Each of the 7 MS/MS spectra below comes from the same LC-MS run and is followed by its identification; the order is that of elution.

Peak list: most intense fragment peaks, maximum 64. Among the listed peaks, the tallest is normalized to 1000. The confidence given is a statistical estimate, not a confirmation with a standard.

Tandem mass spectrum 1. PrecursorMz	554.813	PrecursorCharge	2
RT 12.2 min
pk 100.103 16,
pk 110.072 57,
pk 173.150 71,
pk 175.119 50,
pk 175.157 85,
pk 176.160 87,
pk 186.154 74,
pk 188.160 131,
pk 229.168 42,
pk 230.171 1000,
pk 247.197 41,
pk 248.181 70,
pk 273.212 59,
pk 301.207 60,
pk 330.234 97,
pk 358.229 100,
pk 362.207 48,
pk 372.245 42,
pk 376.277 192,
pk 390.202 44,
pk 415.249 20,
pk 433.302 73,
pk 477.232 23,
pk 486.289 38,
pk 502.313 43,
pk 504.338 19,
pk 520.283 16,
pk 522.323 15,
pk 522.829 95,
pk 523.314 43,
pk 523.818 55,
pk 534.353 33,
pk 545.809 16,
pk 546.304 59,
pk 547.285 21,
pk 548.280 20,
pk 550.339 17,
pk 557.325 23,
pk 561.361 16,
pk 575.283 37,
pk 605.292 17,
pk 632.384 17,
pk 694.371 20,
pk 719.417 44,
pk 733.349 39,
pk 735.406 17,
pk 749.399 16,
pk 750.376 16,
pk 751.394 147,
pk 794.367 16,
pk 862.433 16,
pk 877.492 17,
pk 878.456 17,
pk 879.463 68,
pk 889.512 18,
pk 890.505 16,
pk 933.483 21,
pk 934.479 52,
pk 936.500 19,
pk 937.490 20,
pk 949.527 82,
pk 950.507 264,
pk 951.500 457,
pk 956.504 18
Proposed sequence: [TMT6plex]-AGGC[Carbamidomethyl]ASK[TMT6plex]
Probability correct: 95%
Backbone bonds with an ion: 5 of 6 | Precursor neutral mass: 1107.611 Da | Termini: one end was not made by the enzyme
Identified fragments:
376.277: y1
534.353: y3
694.371: y4
751.394: y5
301.207: b1
358.229: b2
415.249: b3
575.283: b4
733.349: b6
273.212: a1
330.234: a2
547.285: a4
545.809: parent-18^2+
546.304: parent-17^2+
230.171: tag ion

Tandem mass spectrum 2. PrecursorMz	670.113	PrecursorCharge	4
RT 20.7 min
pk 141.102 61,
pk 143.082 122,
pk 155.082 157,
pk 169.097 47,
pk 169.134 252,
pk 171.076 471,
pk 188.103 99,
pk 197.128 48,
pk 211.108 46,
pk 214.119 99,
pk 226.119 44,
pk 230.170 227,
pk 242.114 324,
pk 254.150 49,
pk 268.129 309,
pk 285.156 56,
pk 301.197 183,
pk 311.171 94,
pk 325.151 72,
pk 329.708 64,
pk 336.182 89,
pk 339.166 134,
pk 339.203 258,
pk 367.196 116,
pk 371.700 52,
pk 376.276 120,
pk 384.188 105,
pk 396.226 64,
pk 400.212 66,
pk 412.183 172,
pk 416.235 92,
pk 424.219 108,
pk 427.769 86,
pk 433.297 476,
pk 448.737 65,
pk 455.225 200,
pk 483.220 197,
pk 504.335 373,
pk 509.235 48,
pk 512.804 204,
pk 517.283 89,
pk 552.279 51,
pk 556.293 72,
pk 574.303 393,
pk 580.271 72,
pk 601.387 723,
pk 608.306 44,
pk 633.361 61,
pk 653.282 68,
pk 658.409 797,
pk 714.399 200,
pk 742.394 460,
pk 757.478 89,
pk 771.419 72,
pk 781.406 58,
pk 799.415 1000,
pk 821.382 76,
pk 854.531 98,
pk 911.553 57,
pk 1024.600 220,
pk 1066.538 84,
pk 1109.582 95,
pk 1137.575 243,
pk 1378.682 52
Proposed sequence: [TMT6plex]-GENGSPGAPGAPGHPGPPGPVGPAGK[TMT6plex] via the M+3 peak
Probability correct: 85%
Lower-ranked matches: [TMT6plex]-GEN[Deamidated]GSPGAPGAPGHPGPPGPVGPAGK[TMT6plex] via the M+2 peak (5%)
Backbone bonds with an ion: 9 of 25 | Precursor neutral mass: 2676.423 Da (M+3 peak)
Identified fragments (first sequence):
376.276: y1
433.297: y2
504.335: y3
601.387: y4
301.197: y4^2+
658.409: y5
329.708: y5^2+
757.478: y6
854.531: y7
427.769: y7^2+
911.553: y8
416.235: b2
226.119: internal-PGA
242.114: internal-GSP
254.150: internal-GPV
311.171: internal-GPVG
230.170: tag ion

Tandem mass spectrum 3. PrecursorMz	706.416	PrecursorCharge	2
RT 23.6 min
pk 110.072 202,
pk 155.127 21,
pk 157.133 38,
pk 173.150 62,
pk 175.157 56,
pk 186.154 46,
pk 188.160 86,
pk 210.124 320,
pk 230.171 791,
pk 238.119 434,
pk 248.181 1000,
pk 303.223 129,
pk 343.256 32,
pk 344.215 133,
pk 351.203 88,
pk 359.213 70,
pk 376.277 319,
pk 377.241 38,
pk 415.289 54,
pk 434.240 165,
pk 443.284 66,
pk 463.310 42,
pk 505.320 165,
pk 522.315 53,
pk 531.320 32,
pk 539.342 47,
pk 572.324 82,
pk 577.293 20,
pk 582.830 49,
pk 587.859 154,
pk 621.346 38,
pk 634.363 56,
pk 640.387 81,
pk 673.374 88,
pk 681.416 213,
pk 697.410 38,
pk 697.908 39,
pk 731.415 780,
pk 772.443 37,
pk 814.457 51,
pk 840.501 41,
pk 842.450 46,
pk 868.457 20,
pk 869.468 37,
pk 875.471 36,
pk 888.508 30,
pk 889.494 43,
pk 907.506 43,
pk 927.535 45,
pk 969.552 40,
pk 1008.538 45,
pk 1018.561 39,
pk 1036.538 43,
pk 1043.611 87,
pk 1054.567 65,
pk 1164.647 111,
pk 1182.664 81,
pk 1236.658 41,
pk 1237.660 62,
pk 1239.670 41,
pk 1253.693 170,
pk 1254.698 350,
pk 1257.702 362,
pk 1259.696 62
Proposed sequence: [TMT6plex]-NVETVTYK[TMT6plex]
Probability correct: 90%
Backbone bonds with an ion: 7 of 7 | Precursor neutral mass: 1410.817 Da | Termini: one end was not made by the enzyme
Identified fragments:
376.277: y1
539.342: y2
640.387: y3
840.501: y5
969.552: y6
344.215: b1
443.284: b2
572.324: b3
673.374: b4
772.443: b5
522.315: y2-17
415.289: a2
697.410: parent-18^2+
697.908: parent-17^2+
230.171: tag ion

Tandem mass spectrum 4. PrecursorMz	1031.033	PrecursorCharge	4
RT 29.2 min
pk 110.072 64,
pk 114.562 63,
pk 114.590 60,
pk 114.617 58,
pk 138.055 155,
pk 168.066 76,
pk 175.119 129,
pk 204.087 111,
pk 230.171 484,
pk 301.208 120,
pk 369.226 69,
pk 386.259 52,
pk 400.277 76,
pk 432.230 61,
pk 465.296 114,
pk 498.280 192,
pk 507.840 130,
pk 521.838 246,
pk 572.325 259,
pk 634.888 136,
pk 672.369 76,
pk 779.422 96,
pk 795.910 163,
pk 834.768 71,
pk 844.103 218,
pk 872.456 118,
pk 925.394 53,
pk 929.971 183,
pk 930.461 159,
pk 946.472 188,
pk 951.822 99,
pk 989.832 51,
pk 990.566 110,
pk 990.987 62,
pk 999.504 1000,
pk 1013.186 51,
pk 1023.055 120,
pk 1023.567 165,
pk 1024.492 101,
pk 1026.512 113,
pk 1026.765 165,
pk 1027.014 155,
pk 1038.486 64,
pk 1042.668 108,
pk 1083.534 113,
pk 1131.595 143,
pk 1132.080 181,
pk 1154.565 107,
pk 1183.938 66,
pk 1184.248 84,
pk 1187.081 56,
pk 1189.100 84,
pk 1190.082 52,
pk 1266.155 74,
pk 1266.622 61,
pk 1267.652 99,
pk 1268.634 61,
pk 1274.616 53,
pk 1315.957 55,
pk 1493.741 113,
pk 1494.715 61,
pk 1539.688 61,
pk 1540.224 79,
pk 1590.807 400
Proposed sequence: [TMT6plex]-AVGDK[TMT6plex]LPEC[Carbamidomethyl]EADDGC[Carbamidomethyl]PK[TMT6plex]PPEIAHGYVEHSVR via the M+1 peak
Probability correct: 99%
Backbone bonds with an ion: 18 of 30 | Precursor neutral mass: 4120.103 Da (M+1 peak)
Identified fragments:
175.119: y1
498.280: y4
946.472: y8
1083.534: y9
1154.565: y10
1267.652: y11
1493.741: y13
1590.807: y14
795.910: y14^2+
1023.055: y16^2+
1131.595: y18^2+
1189.100: y19^2+
301.208: b1
400.277: b2
572.325: b4
465.296: b5^2+
1042.668: b6
521.838: b6^2+
634.888: b8^2+
779.422: b10^2+
872.456: b12^2+
929.971: b13^2+
1038.486: b15^2+
844.103: b17^3+
951.822: b20^3+
1013.186: b22^3+
1026.512: parent-17^4+
672.369: internal-GC[Carbamidomethyl]PK[TMT6plex]
110.072: Imm-H
230.171: tag ion
1026.765: parent-17^4+ iso1
1027.014: parent-17^4+ iso2

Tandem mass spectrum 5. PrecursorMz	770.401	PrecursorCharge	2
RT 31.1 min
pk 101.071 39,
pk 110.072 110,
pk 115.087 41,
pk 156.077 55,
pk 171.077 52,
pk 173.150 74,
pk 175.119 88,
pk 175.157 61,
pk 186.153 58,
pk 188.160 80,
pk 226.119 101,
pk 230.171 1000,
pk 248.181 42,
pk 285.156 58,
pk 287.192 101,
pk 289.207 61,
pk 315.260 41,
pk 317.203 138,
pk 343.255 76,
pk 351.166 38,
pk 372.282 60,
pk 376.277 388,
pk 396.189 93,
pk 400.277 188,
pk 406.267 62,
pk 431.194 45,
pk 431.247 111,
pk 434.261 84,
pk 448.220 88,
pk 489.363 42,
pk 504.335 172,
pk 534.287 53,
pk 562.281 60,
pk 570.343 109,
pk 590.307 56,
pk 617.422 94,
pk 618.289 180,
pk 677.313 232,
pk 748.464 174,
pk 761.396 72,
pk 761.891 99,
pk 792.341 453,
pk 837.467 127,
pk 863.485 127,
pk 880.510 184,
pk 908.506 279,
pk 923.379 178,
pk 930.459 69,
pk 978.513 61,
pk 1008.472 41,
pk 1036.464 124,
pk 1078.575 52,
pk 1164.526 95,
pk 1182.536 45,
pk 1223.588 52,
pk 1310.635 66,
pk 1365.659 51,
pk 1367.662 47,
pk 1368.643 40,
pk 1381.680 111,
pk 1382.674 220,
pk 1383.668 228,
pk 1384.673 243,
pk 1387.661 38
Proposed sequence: [TMT6plex]-SNMDDMLQK[TMT6plex]
Probability correct: 99%
Backbone bonds with an ion: 8 of 8 | Precursor neutral mass: 1538.787 Da | Termini: one end was not made by the enzyme
Identified fragments:
376.277: y1
504.335: y2
617.422: y3
748.464: y4
863.485: y5
978.513: y6
1223.588: y8
317.203: b1
431.247: b2
562.281: b3
677.313: b4
792.341: b5
923.379: b6
1036.464: b7
1164.526: b8
289.207: a1
534.287: a3
1008.472: a7
761.396: parent-18^2+
761.891: parent-17^2+
101.071: Imm-Q
230.171: tag ion

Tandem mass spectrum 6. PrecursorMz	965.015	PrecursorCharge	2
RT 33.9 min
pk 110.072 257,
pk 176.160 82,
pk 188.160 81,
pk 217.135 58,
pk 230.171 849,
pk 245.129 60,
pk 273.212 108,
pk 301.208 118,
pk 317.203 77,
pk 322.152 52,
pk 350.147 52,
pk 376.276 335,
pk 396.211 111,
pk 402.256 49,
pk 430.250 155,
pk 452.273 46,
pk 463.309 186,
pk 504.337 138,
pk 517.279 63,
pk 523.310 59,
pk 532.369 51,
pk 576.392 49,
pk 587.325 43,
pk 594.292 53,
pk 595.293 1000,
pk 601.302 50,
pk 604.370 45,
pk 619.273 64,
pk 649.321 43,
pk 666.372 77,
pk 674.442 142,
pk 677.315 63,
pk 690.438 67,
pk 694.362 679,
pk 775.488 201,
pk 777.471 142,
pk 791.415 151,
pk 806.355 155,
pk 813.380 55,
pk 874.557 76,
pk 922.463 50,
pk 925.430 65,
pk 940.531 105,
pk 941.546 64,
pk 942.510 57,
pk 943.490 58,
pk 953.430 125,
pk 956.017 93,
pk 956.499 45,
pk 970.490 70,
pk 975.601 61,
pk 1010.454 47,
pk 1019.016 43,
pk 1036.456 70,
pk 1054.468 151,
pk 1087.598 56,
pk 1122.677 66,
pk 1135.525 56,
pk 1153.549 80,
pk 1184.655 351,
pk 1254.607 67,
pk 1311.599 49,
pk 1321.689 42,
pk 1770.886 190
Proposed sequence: [TMT6plex]-AESC[Carbamidomethyl]EFTVTGLQK[TMT6plex] via the M+1 peak
Probability correct: 99%
Backbone bonds with an ion: 12 of 12 | Precursor neutral mass: 1928.015 Da (M+1 peak)
Identified fragments:
376.276: y1
504.337: y2
674.442: y4
775.488: y5
874.557: y6
975.601: y7
1122.677: y8
301.208: b1
430.250: b2
517.279: b3
677.315: b4
806.355: b5
953.430: b6
1054.468: b7
1153.549: b8
1254.607: b9
1311.599: b10
1036.456: b7-18
1135.525: b8-18
273.212: a1
402.256: a2
649.321: a4
925.430: a6
956.017: parent-17^2+
230.171: tag ion

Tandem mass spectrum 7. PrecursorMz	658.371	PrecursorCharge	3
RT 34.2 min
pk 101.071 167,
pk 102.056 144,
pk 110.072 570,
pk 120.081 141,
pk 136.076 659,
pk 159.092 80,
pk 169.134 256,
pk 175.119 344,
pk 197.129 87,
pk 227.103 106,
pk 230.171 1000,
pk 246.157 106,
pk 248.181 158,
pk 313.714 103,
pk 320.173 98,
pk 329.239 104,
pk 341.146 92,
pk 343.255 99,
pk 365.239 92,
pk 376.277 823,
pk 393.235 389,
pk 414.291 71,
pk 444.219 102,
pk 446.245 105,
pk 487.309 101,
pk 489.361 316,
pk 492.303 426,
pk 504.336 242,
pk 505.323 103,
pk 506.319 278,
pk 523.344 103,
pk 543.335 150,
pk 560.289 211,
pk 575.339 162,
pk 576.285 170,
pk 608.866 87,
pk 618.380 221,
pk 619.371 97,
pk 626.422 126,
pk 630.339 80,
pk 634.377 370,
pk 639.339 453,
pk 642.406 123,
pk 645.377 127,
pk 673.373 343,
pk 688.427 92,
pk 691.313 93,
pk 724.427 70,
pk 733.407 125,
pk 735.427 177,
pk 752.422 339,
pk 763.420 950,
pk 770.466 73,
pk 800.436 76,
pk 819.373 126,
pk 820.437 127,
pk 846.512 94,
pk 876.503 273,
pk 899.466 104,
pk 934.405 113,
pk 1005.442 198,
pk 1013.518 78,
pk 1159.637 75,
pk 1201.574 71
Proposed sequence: [TMT6plex]-TDNLPENLGYHLK[TMT6plex] via the M+1 peak
Probability correct: 99%
Backbone bonds with an ion: 9 of 12 | Precursor neutral mass: 1972.091 Da (M+1 peak)
Identified fragments:
376.277: y1
489.361: y2
626.422: y3
313.714: y3^2+
846.512: y5
446.245: b2
560.289: b3
673.373: b4
899.466: b6
1013.518: b7
752.422: b5-18
645.377: a4
341.146: internal-PEN
102.056: Imm-E
110.072: Imm-H
136.076: Imm-Y
230.171: tag ion

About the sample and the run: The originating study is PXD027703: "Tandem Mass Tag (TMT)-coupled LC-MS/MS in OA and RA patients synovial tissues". The sample is from Homo sapiens. Sample details: run type: fraction series; material: synovial tissue; mixed groups: rheumatoid arthritis pools and osteoarthritis pools; extract: high pH reversed-phase peptide fraction. The protein sample was treated with trypsin for digestion. Note that the data were acquired on Q Exactive with HCD fragmentation.